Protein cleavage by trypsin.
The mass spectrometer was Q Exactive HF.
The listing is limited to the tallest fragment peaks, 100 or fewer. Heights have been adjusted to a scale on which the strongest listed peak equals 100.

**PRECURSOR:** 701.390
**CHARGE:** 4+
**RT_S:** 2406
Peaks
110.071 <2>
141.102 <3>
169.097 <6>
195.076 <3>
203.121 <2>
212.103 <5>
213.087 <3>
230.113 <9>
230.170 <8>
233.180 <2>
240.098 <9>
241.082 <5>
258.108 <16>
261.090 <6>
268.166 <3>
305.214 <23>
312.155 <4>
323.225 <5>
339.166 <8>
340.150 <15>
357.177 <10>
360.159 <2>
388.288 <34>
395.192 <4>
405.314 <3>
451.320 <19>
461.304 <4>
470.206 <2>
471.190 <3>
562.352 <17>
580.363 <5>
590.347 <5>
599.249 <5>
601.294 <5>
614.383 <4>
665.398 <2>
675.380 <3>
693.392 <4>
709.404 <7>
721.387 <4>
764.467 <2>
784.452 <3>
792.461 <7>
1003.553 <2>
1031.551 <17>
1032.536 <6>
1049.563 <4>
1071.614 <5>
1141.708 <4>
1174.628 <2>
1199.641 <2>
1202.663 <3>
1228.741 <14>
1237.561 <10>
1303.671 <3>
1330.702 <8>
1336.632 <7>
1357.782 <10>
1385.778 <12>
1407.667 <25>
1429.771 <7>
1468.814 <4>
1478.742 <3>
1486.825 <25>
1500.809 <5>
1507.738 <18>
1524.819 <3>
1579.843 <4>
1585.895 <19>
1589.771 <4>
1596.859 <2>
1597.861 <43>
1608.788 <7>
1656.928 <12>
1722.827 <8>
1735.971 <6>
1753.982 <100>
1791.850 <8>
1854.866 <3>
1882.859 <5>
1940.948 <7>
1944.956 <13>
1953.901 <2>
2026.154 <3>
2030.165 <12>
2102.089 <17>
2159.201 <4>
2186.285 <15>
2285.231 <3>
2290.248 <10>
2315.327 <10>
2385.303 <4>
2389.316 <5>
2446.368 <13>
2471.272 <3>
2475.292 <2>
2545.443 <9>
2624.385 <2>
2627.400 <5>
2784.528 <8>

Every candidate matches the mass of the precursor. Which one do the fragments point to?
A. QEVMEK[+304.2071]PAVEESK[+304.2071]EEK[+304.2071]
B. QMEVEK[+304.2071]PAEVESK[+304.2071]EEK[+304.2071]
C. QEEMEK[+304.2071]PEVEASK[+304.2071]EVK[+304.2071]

A. Matched b and y ions stand at 17 for A, 12 for B and 3 for C.

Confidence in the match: 99%
Explained peaks:
- y1+, 451.320
- y2+, 580.363
- y3+, 709.404
- y4+, 1141.708
- y5+, 1228.741
- y6+, 1357.782
- y7+, 1486.825
- y8+, 1585.895
- y9+, 1656.928
- y10+, 1753.982
- y11+, 2186.285
- y12+, 2315.327
- y13+, 2446.368
- y14+, 2545.443
- b2+, 258.108
- b3+, 357.177
- b6+, 1049.563
- y2-H2O+, 562.352
- y7-H2O+, 1468.814
- y8-H2O++, 784.452
- y10-H2O+, 1735.971
- b2-H2O+, 240.098
- b2-NH3+, 241.082
- b3-H2O+, 339.166
- b3-NH3+, 340.150
- b4-H2O+, 470.206
- b4-NH3+, 471.190
- b5-H2O+, 599.249
- b6-H2O+, 1031.551
- b6-NH3+, 1032.536
- b8-H2O+, 1199.641
- a2+, 230.113
- int PA-CO, 141.102
- int PA, 169.097
- int ME, 261.090
- int PAV, 268.166
- int EVM, 360.159
- int MEK[+304.2071]-H2O, 675.380
- int MEK[+304.2071], 693.392
- int VMEK[+304.2071], 792.461
- whole tag, 305.214